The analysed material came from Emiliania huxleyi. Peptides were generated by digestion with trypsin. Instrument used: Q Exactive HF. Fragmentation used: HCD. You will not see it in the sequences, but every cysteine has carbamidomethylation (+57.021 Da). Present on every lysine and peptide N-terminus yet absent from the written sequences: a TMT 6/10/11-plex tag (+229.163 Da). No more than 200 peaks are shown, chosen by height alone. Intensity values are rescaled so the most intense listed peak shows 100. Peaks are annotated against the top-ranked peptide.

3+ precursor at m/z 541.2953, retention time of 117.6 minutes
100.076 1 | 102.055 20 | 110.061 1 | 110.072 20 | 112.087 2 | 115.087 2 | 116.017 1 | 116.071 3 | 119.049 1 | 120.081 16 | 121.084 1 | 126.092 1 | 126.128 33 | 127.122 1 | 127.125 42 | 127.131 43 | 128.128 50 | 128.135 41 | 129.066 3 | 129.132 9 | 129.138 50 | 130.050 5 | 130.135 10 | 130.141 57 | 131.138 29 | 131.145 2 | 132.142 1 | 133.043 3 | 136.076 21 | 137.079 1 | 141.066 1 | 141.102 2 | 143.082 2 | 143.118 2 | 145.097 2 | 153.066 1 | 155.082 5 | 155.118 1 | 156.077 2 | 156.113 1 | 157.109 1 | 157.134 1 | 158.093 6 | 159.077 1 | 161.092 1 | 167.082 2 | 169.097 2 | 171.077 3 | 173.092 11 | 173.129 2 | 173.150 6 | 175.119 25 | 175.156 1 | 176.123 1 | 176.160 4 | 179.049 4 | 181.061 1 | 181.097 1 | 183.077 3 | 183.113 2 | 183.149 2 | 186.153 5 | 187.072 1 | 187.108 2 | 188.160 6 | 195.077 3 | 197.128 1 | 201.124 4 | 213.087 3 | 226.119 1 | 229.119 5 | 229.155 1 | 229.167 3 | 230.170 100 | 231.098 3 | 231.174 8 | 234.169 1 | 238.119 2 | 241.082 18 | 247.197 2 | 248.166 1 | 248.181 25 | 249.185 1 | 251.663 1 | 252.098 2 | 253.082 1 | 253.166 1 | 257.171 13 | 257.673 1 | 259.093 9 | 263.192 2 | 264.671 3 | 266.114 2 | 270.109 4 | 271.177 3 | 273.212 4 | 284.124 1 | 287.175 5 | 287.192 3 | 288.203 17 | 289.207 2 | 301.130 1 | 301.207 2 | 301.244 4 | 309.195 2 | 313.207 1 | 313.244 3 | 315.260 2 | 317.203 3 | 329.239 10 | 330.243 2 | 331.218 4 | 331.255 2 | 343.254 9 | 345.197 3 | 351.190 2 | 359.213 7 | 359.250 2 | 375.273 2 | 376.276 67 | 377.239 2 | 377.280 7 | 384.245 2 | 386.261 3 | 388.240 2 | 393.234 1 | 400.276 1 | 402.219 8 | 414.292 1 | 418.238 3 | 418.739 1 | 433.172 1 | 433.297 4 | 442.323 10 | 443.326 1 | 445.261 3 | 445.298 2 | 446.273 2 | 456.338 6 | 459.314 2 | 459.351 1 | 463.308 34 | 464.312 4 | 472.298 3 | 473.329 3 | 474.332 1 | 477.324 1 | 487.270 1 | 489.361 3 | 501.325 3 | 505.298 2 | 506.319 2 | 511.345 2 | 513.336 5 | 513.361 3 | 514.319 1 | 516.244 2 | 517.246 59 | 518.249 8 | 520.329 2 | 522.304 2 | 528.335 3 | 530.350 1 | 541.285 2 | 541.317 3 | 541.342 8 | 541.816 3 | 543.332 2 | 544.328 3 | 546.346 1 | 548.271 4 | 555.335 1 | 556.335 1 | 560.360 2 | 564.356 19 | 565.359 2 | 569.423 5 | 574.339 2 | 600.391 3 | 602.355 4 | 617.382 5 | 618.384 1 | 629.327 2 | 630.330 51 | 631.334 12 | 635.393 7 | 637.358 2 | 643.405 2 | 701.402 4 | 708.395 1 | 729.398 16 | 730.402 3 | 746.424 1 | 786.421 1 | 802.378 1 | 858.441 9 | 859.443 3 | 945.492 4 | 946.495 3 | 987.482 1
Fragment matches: {"376.28": "y1", "463.31": "y2", "564.36": "y3", "635.39": "y4", "287.19": "b1", "402.22": "b2", "517.25": "b3", "630.33": "b4", "729.40": "b5", "858.44": "b6", "987.48": "b7", "359.25": "y1-17", "445.30": "y2-18", "546.35": "y3-18", "617.38": "y4-18", "309.20": "y4-18(2+)", "746.42": "y5-18", "701.40": "a5", "102.06": "immonium E", "230.17": "whole tag", "126.13": "reporter", "127.12": "reporter", "127.13": "reporter", "127.13": "reporter", "128.13": "reporter", "128.14": "reporter", "129.13": "reporter", "129.14": "reporter", "130.14": "reporter", "130.14": "reporter", "131.14": "reporter", "131.15": "reporter", "132.14": "reporter+i", "231.17": "whole tag+i", "377.28": "y1+i", "464.31": "y2+i", "518.25": "b3+i", "565.36": "y3+i", "618.38": "y4-18+i", "631.33": "b4+i", "730.40": "b5+i", "859.44": "b6+i"}
Proposed sequence: GDDLVEEATSK, almost certain, 99%
PTMs: only the fixed ones
Theoretical neutral mass: 1620.8612 Da
Precursor error: +1.8 ppm
Explained intensity: 61%
Backbone bonds with an ion: 10 of 10
Precursor neutral mass: 1620.864 Da